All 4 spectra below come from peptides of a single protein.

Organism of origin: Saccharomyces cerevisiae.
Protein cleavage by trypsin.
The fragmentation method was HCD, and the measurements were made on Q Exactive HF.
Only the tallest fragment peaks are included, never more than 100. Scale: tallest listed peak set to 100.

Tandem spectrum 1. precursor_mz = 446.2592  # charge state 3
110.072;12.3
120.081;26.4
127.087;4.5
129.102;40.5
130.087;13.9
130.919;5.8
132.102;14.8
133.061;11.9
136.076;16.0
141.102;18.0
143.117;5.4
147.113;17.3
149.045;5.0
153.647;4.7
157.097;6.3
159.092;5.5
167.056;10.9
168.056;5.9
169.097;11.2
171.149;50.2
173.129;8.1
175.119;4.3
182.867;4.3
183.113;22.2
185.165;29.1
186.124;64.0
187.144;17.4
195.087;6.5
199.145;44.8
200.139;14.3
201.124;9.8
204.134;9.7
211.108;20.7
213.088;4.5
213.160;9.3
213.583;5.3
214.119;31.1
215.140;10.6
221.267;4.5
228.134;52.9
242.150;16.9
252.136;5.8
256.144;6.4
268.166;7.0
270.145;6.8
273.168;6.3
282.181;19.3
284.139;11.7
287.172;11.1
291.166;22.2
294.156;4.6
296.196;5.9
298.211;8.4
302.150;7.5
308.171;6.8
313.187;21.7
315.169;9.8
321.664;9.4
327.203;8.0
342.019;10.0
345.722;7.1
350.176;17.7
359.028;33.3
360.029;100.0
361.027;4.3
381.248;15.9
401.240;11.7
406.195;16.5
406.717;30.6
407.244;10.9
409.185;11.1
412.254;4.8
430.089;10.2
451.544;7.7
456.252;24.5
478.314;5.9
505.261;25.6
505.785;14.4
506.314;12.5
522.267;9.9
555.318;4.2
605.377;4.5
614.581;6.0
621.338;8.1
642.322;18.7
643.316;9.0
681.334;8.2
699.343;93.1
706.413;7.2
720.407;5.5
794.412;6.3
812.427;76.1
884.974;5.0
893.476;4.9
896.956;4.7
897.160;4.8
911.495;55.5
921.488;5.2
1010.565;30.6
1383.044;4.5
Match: INVVVIGHVDSGK (almost certain)
Fragment annotation: H immonium = 110.07; y_1-H2O = 129.10; y_1-NH3 = 130.09; y_1 = 147.11; y_2-H2O = 186.12; y_4-NH3++ = 195.09; a_2 = 200.14; y_2 = 204.13; b_2-NH3 = 211.11; b_2 = 228.13; y_3 = 291.17; internal GHV = 294.16; internal VVV = 298.21; internal IGH = 308.17; internal NVV = 313.19; y_6++ = 321.66; b_3 = 327.20; y_7++ = 350.18; y_4 = 406.20; y_8++ = 406.72; internal GHVD = 409.19; internal NVVV = 412.25; y_9++ = 456.25; y_5 = 505.26; y_10++ = 505.79; y_11++ = 555.32; y_6 = 642.32; y_7-H2O = 681.33; y_7 = 699.34; y_8-H2O = 794.41; y_8 = 812.43; y_9 = 911.50; y_10 = 1010.57

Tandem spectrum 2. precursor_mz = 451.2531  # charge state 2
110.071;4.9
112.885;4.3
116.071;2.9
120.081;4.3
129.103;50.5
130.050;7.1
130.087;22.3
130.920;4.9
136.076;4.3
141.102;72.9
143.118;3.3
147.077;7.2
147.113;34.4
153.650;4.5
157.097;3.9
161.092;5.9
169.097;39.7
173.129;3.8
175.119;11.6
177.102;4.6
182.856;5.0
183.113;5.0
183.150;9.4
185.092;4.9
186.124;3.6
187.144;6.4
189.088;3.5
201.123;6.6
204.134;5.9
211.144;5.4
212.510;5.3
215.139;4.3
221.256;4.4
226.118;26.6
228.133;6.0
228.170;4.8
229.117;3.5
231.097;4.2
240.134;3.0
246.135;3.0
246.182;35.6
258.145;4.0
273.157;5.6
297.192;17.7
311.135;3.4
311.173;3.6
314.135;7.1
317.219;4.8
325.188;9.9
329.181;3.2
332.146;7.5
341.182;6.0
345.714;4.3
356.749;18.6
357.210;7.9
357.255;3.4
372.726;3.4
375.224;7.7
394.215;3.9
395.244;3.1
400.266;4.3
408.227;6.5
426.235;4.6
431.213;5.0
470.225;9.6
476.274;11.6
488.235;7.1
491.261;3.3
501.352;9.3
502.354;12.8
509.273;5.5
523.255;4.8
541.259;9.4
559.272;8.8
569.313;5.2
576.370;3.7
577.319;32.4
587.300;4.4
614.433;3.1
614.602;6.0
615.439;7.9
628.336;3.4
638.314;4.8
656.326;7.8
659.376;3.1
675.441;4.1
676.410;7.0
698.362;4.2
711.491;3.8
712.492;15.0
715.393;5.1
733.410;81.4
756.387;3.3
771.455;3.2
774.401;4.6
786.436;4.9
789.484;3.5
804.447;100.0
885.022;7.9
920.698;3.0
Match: PAGVTTEVK (almost certain)
Fragment annotation: y_1-H2O = 129.10; y_1-NH3 = 130.09; a_2 = 141.10; y_1 = 147.11; internal GV = 157.10; b_2 = 169.10; internal VT-CO = 173.13; internal VT-H2O = 183.11; internal VT = 201.12; b_3 = 226.12; internal AGV = 228.13; y_2-H2O = 228.17; internal EV = 229.12; internal TE = 231.10; internal GVT-H2O = 240.13; y_2 = 246.18; internal GVT = 258.15; a_4 = 297.19; internal TTE-H2O = 314.14; b_4 = 325.19; internal AGVT = 329.18; internal TTE = 332.15; y_3-H2O = 357.21; y_3 = 375.22; y_8-NH3++ = 394.22; b_5-H2O = 408.23; b_5 = 426.24; internal VTTE = 431.21; y_4 = 476.27; b_6-H2O = 509.27; y_5 = 577.32; b_7-H2O = 638.31; b_7 = 656.33; y_7-H2O = 715.39; y_7 = 733.41; y_8-H2O = 786.44; y_8 = 804.45

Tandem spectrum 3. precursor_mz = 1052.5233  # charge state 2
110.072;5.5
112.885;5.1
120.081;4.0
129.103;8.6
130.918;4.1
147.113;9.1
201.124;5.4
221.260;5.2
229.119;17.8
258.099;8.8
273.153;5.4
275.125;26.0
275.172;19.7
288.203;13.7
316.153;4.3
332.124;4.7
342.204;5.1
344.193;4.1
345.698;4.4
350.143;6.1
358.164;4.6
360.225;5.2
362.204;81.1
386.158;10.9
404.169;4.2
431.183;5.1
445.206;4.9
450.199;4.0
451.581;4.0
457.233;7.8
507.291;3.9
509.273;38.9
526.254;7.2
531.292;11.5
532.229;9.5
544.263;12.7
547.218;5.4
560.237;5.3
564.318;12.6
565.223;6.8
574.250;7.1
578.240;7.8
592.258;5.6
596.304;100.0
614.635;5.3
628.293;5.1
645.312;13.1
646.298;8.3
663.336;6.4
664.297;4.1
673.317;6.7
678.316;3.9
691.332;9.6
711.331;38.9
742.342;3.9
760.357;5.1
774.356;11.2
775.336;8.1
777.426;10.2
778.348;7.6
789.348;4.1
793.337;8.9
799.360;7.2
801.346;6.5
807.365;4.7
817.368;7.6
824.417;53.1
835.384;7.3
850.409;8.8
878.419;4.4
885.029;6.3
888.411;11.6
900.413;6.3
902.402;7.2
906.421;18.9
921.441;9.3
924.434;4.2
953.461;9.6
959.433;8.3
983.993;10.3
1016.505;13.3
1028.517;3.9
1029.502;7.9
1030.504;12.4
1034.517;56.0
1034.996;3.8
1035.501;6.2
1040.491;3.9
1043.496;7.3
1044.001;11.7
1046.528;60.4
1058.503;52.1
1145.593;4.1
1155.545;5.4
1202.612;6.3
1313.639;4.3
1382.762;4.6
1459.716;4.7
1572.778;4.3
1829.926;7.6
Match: HHEQLEQGVPGDNVGFNVK (highly likely)
Fragment annotation: H immonium = 110.07; F immonium = 120.08; y_1-H2O = 129.10; y_1 = 147.11; b_2 = 275.13; y_3 = 360.23; b_3-H2O = 386.16; b_3 = 404.17; y_4 = 507.29; b_4 = 532.23; y_5 = 564.32; b_5-NH3 = 628.29; b_5 = 645.31; b_12++ = 664.30; b_6 = 774.36; y_7 = 777.43; b_15++ = 799.36; b_7 = 902.40; b_8 = 959.43; y_18++ = 983.99; y_10-H2O = 1028.52; y_10-NH3 = 1029.50; a_9 = 1030.50; b_9-H2O = 1040.49; prec-H2O++ = 1043.50; prec-NH3++ = 1044.00; y_10 = 1046.53; b_9 = 1058.50; y_11 = 1145.59; b_10 = 1155.55; y_12 = 1202.61; y_13-NH3 = 1313.64; y_14 = 1459.72; y_15 = 1572.78; y_17 = 1829.93

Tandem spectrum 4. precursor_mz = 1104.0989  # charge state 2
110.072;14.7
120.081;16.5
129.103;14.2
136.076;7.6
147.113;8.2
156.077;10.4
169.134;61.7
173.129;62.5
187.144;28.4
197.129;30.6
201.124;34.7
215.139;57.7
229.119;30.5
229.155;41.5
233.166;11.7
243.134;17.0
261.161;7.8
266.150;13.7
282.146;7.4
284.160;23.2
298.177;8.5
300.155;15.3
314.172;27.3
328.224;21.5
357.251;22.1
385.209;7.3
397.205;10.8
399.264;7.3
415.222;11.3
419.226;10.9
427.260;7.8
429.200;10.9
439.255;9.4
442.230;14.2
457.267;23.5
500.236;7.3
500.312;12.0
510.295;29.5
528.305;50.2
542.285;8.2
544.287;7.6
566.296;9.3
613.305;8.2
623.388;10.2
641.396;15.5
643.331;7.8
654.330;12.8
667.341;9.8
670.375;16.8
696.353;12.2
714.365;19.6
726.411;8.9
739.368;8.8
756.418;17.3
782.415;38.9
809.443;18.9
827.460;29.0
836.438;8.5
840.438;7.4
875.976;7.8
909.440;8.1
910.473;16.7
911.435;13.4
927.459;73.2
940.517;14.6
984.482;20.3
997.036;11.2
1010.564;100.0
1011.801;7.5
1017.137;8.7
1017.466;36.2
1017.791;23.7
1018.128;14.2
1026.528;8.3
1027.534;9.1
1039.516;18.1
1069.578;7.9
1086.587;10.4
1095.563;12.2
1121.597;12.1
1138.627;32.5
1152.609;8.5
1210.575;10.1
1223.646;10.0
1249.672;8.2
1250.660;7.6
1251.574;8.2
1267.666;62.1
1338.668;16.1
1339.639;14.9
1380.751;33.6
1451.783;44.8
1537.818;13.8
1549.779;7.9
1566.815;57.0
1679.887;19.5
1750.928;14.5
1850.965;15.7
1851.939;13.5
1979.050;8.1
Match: TLLEAIDAIEQPSRPTDKPL (almost certain)
Fragment annotation: a_2 = 187.14; b_2-H2O = 197.13; internal ID-CO = 201.12; b_2 = 215.14; internal ID = 229.12; y_2 = 229.16; internal LE = 243.13; internal AID = 300.16; internal LEA = 314.17; b_3 = 328.22; y_3 = 357.25; internal EAID = 429.20; b_4-H2O = 439.26; internal AIEQ = 442.23; b_4 = 457.27; a_5 = 500.31; b_5-H2O = 510.30; b_5 = 528.31; b_6 = 641.40; y_6 = 670.38; b_7 = 756.42; b_8-H2O = 809.44; b_8 = 827.46; y_16++ = 875.98; y_18++ = 997.04; y_9 = 1010.56; b_10 = 1069.58; y_10-NH3 = 1121.60; y_10 = 1138.63; y_11-H2O = 1249.67; y_11 = 1267.67; y_12 = 1380.75; y_13 = 1451.78; b_14 = 1537.82; y_14-NH3 = 1549.78; y_14 = 1566.82; y_15 = 1679.89; y_16 = 1750.93; b_17 = 1850.97; b_18 = 1979.05

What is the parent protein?
Elongation factor 1-alpha (TEF1, P02994).

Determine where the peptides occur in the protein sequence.
INVVVIGHVDSGK (8-20), TLLEAIDAIEQPSRPTDKPL (225-244), PAGVTTEVK (280-288), HHEQLEQGVPGDNVGFNVK (293-311).

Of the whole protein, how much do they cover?
Of 458 residues, they cover 61 (13%).